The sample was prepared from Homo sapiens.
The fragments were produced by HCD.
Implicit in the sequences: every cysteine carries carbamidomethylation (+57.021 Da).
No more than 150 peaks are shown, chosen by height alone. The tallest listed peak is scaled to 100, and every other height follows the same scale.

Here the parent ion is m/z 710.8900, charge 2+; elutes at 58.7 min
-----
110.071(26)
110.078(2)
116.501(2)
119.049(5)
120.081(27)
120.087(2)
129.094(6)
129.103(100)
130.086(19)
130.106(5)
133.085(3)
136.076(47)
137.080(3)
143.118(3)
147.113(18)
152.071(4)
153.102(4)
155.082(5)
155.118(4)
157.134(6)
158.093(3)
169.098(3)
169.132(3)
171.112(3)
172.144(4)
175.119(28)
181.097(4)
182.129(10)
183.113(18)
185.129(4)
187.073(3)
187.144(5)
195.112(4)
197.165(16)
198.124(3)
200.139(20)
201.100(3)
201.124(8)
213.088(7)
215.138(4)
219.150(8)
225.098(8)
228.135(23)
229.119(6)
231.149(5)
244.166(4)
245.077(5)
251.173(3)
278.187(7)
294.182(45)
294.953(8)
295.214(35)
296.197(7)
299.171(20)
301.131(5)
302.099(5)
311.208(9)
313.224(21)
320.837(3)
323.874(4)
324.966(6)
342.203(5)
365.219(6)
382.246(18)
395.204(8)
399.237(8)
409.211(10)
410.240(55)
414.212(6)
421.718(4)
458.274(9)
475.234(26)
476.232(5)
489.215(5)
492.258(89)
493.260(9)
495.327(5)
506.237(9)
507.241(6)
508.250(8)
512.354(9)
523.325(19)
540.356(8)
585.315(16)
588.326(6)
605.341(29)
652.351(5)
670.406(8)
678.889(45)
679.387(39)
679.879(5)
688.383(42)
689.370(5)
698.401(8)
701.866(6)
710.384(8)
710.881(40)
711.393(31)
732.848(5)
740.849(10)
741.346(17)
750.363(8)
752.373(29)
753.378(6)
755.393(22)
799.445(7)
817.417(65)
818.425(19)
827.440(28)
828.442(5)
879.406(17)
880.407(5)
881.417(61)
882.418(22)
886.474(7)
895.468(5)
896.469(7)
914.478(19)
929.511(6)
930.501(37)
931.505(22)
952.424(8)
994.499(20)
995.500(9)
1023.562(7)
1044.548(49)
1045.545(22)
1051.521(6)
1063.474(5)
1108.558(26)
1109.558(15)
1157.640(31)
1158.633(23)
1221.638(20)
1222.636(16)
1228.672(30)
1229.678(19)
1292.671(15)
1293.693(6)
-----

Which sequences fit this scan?
KALNIEM[Oxidation]LPGYR - very likely

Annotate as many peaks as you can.
y1 (175.119), y3 (395.204), y4 (492.258), y5 (605.341), y6 (752.373), y7 (881.417), y8 (994.499), y9 (1108.558), y10 (1221.638), y11 (1292.671), b2 (200.139), b3 (313.224), b5 (540.356), b8 (929.511), y1-NH3 (158.093), y4-NH3 (475.234), y6-CH4SO (688.383), y7-CH4SO (817.417), y8-CH4SO (930.501), y9-CH4SO (1044.548), y10-CH4SO (1157.640), y11-CH4SO (1228.672), b2-H2O (182.129), b2-NH3 (183.113), b3-H2O (295.214), b3-NH3 (296.197), b4-NH3 (410.240), b5-NH3 (523.325), a2 (172.144), a5 (512.354), prec-CH4SO 2+ (678.889), prec 2+ (710.881), int(ALN) (299.171), immonium Y (136.076), immonium Y isotope (137.080), y4-NH3 isotope (476.232), y4 isotope (493.260), prec-CH4SO 2+ isotope (679.387), y6 isotope (753.378), y7-CH4SO isotope (818.425), y7 isotope (882.418), y8-CH4SO isotope (931.505), y8 isotope (995.500), y9-CH4SO isotope (1045.545), y9 isotope (1109.558), y10-CH4SO isotope (1158.633), y10 isotope (1222.636), y11-CH4SO isotope (1229.678)

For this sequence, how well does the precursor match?
The m/z should be 710.8845 in theory, so the error is +7.8 ppm.

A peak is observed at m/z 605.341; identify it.
m/z 605.341: y5, the last 5 residues (LPGYR), charge 1+.

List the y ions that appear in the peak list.
y1, y3, y4, y5, y6, y7, y8, y9, y10 and y11.